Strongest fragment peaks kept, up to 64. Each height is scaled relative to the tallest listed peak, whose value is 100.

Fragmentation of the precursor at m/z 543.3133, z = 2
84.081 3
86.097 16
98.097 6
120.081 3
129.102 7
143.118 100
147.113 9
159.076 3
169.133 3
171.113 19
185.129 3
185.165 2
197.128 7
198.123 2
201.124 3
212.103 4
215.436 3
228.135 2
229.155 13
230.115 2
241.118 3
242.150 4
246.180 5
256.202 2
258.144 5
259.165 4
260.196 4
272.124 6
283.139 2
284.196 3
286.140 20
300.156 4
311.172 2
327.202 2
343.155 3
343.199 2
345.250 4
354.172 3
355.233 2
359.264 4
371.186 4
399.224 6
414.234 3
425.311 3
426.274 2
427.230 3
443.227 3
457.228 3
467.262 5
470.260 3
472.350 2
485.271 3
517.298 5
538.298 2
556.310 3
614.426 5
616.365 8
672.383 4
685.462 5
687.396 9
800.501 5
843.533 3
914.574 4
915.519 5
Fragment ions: 147.113 -> y1 +K, 246.180 -> y2 +V, 345.250 -> y3 +V, 517.298 -> y5 +GD, 616.365 -> y6 +V, 915.519 -> y9 +DLA, 171.113 -> b1 +(+57.02)-I, 286.140 -> b2 +D, 399.224 -> b3 +L, 470.260 -> b4 +A, 129.102 -> y1-H2O, 229.155 -> y2-NH3, 143.118 -> a1, 258.144 -> a2, 185.129 -> int LA, 228.135 -> int AVG, 272.124 -> int VGD, 284.196 -> int LAV, 300.156 -> int DLA, 84.081 -> imm K-NH3, 86.097 -> imm L/I
Peptide call: (+57.02)-IDLAVGDVVK
Certainty: strong
Formula: C48H84N12O16 | Mass error: -0.7 ppm | Share of listed intensity explained: 62% | Bonds covered: 8 of 9 | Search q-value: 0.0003 | From protein: Fermitin family homolog 3 (Fermt3, Q8K1B8) | Position in protein: 579-588 | Protein's organism: Mus musculus | Neutral mass: 1084.612 Da | Residues the ladder does not order: G6-D7

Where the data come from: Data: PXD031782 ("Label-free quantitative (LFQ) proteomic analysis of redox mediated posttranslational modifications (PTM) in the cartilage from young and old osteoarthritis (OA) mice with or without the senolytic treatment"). This sample is of Mus musculus origin. Recorded for this sample: strain: C57BL/6; material: knee joint cartilage; health: osteoarthritis (anterior cruciate ligament transection). Protease used: trypsin. Data were collected on Q Exactive HF.